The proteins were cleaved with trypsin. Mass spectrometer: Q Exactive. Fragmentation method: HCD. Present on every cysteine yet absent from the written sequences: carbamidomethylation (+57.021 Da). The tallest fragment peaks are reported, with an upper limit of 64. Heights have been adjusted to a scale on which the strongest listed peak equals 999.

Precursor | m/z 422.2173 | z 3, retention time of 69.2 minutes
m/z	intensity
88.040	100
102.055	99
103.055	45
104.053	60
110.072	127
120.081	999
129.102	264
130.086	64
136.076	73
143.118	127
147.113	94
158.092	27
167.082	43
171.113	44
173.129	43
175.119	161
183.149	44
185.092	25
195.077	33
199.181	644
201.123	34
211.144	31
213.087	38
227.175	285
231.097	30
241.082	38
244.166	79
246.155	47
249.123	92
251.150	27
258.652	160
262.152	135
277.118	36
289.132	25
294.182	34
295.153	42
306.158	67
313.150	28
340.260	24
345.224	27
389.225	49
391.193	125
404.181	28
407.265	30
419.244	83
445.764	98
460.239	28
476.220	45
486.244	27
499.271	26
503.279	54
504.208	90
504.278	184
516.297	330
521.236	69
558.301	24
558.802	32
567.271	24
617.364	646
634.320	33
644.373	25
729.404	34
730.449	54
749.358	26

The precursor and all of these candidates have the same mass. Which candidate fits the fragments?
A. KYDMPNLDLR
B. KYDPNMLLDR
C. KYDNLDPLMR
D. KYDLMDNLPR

Pick C, KYDNLDPLMR.

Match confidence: very high
Labelled peaks: 175.119 = y1+, 306.158 = y2+, 419.244 = y3+, 516.297 = y4+, 258.652 = y4++, 521.236 = b4+, 634.320 = b5+, 158.092 = y1-NH3+, 289.132 = y2-NH3+, 499.271 = y4-NH3+, 504.208 = b4-NH3+, 88.040 = D immonium, 104.053 = M immonium, 136.076 = Y immonium